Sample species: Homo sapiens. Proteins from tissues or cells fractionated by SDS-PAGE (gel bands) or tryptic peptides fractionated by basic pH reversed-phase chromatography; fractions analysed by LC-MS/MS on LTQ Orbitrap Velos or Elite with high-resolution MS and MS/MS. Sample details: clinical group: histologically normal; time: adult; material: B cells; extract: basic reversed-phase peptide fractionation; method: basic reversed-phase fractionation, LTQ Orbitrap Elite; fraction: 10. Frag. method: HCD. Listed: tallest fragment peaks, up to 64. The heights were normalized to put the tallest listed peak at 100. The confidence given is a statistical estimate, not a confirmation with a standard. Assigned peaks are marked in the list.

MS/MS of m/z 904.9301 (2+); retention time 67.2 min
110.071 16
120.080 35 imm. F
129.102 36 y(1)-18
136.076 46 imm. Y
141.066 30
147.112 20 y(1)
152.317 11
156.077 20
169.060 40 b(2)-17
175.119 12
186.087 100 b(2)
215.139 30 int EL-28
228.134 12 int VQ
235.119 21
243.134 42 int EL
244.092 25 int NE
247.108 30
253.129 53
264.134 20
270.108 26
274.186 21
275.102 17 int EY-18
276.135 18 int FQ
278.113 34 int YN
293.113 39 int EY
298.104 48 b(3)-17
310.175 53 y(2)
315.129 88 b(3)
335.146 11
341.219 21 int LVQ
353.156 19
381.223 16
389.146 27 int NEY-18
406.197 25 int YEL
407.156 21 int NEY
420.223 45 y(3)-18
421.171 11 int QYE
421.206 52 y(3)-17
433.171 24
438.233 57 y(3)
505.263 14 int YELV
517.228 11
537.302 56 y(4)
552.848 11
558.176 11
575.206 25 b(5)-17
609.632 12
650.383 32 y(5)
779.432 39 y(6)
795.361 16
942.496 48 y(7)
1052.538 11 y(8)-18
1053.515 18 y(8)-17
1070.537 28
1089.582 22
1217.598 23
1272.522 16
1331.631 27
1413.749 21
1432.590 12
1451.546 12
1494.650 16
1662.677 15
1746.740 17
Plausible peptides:
#1 ANEYNFQYELVQYK | almost certain
Mods: none
Calculated mass: 1807.8417 Da
Matched intensity: 66%
Residues the ladder does not order: A1-N2, Y4-Q7